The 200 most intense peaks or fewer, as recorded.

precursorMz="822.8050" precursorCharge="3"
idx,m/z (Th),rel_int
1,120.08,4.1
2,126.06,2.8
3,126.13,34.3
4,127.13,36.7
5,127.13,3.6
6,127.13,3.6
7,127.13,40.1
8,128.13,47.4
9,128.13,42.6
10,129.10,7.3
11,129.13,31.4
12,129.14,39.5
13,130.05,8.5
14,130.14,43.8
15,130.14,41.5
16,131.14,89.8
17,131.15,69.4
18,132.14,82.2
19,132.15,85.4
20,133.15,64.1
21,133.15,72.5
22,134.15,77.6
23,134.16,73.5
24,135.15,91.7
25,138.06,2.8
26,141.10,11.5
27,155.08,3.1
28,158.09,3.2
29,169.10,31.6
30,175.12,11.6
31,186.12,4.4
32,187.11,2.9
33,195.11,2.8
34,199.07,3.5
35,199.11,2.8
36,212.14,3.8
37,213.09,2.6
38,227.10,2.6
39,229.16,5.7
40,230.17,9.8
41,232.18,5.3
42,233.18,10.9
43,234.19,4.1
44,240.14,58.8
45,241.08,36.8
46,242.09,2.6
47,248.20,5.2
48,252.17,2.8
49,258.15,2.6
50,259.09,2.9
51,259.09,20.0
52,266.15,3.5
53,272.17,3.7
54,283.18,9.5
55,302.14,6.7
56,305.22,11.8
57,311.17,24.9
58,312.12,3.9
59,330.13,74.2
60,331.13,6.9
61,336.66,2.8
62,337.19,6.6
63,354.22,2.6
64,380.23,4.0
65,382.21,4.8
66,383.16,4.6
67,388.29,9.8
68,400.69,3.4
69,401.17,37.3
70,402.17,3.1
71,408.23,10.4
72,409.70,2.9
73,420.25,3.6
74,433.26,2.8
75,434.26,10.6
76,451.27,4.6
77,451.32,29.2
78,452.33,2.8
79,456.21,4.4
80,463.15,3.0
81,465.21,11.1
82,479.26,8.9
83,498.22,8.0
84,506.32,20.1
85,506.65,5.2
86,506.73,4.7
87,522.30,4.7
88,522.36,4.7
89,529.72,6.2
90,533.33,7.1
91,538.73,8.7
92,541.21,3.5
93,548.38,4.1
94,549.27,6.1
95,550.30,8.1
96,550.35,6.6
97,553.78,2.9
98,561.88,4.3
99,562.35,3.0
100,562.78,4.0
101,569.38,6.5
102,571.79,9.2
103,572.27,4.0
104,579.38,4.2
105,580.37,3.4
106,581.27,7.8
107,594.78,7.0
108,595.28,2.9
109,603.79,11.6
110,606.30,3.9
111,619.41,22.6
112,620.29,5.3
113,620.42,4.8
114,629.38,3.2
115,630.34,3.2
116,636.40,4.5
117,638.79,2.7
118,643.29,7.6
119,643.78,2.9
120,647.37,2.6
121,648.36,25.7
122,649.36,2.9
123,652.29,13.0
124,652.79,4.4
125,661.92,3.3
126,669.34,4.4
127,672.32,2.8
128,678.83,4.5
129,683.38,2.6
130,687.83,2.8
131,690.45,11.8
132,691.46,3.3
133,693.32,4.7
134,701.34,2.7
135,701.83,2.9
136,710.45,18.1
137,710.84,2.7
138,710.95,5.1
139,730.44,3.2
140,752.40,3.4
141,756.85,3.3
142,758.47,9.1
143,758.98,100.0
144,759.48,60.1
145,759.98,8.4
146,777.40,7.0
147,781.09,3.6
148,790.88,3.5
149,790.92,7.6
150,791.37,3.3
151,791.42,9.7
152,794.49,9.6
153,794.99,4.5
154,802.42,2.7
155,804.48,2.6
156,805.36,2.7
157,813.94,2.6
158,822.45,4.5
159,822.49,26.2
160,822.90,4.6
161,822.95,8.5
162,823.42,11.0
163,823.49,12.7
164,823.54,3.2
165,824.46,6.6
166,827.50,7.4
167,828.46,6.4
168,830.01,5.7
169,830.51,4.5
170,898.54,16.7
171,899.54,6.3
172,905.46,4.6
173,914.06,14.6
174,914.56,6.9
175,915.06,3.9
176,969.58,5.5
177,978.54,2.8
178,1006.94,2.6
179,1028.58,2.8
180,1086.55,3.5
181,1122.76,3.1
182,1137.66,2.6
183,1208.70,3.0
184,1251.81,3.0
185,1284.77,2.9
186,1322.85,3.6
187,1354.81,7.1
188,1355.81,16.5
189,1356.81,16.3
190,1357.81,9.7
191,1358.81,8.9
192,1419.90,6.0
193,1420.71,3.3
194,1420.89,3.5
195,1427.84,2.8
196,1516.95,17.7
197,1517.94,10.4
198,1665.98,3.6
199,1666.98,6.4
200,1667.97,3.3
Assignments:
451.32 y_1 +K(tmtpro)
522.36 y_2 +A
619.41 y_3 +P
690.45 y_4 +A
1122.76 y_5 +K(tmtpro)
561.88 y_5 2+
1251.81 y_6 +E
1322.85 y_7 +A
661.92 y_7 2+
1419.90 y_8 +P
710.45 y_8 2+
1516.95 y_9 +P
758.98 y_9 2+
794.49 y_10 2+ +A
830.01 y_11 2+ +A
914.06 y_13 2+ +PA
259.09 b_2 +(ac)-SE
330.13 b_3 +A
401.17 b_4 +A
498.22 b_5 +P
241.08 b_2-H2O
312.12 b_3-H2O
383.16 b_4-H2O
302.14 a_3
141.10 int. AP-CO
169.10 int. AP
195.11 int. PP
240.14 int. AAP
266.15 int. APP
311.17 int. AAPA
337.19 int. PAAP
408.23 int. PAAPA
479.26 int. PAAPAA
562.35 int. EK(tmtpro)
730.44 int. PAEK(tmtpro)
827.50 int. PPAEK(tmtpro)
898.54 int. PPAEK(tmtpro)A
305.22 cleaved tag
126.13 reporter
127.13 reporter
127.13 reporter
127.13 reporter
127.13 reporter
128.13 reporter
128.13 reporter
129.13 reporter
129.14 reporter
130.14 reporter
130.14 reporter
131.14 reporter
131.15 reporter
132.14 reporter
132.15 reporter
133.15 reporter
133.15 reporter
134.15 reporter
134.16 reporter
135.15 reporter
242.09 b_2-H2O M+1
331.13 b_3 M+1
402.17 b_4 M+1
452.33 y_1 M+1
620.42 y_3 M+1
691.46 y_4 M+1
710.95 y_8 2+ M+1
759.48 y_9 2+ M+1
759.98 y_9 2+ M+2
794.99 y_10 2+ M+1
830.51 y_11 2+ M+1
899.54 int. PPAEK(tmtpro)A M+1
914.56 y_13 2+ M+1
915.06 y_13 2+ M+2
1420.89 y_8 M+1
1517.94 y_9 M+1
Top hit: (ac)-SEAAPAAPAAAPPAEK(tmtpro)APAK(tmtpro), 99%
Calculated mass: 2465.3775 Da
Precursor error: +6.3 ppm
Share of listed intensity explained: 72%
Backbone bonds with an ion: 16 of 19
Source protein: Histone H1.2 (H1-2, P15864)
Measured neutral mass: 2465.393 Da
Order taken from the database: S1-E2, P8-A9

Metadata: The analysed material came from Mus musculus. Experimental condition: run type: fraction series; material: hippocampus; fraction: 34. Digestion was done with trypsin. Instrument: Orbitrap Exploris 480 (fragmentation by HCD).